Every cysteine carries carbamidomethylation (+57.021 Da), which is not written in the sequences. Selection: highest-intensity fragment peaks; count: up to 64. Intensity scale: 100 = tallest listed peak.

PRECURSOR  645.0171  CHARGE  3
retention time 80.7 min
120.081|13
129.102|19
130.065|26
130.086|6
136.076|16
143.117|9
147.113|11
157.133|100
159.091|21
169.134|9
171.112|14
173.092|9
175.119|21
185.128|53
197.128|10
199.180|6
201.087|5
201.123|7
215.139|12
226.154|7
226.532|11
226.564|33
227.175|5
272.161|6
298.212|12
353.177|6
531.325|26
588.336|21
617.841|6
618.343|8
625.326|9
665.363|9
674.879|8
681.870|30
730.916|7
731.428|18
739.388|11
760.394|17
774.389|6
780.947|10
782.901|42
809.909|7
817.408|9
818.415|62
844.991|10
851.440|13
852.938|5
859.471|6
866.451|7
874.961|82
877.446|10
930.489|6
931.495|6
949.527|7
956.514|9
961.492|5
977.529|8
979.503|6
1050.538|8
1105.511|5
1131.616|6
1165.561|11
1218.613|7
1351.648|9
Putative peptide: unidentified

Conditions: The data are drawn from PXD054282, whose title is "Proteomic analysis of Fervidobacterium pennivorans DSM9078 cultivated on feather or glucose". Taxonomy: Fervidobacterium pennivorans DSM 9078. Experimental condition: strain: DSM 9078; genome: CP003260. Protein digestion was performed with trypsin. The measurements were made on Orbitrap Exploris 480.